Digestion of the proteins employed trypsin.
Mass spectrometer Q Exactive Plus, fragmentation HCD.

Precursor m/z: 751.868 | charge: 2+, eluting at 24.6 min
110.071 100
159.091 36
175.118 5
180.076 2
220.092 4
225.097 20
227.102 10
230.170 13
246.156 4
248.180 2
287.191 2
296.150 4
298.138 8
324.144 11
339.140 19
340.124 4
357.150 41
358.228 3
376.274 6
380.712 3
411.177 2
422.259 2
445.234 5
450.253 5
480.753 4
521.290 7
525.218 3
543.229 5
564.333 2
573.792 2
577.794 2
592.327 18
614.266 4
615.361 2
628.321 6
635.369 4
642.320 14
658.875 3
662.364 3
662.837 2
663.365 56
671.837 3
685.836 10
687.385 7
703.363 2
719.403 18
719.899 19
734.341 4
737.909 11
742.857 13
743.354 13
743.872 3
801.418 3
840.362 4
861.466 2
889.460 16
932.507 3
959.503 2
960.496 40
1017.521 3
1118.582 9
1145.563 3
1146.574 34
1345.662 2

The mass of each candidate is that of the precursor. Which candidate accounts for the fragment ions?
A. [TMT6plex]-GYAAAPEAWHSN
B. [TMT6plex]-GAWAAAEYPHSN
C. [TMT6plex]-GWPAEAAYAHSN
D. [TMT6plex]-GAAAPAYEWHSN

A. b and y ions matched in the spectrum: 15 for A, 7 for B, 6 for C and 9 for D.

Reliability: confident
What each peak is:
220.092	y2
357.150	y3
543.229	y4
614.266	y5
840.362	y7
287.191	b1
450.253	b2
521.290	b3
592.327	b4
663.365	b5
889.460	b7
960.496	b8
1146.574	b9
642.320	b10(2+)
685.836	b11(2+)
339.140	y3-18
340.124	y3-17
525.218	y4-18
422.259	a2
564.333	a4
635.369	a5
861.466	a7
932.507	a8
1118.582	a9
742.857	prec-18(2+)
743.354	prec-17(2+)
225.097	HS internal
227.102	PE internal
296.150	WH-28 internal
298.138	APE internal
324.144	WH internal
411.177	WHS internal
110.071	immonium H
159.091	immonium W
230.170	cleaved tag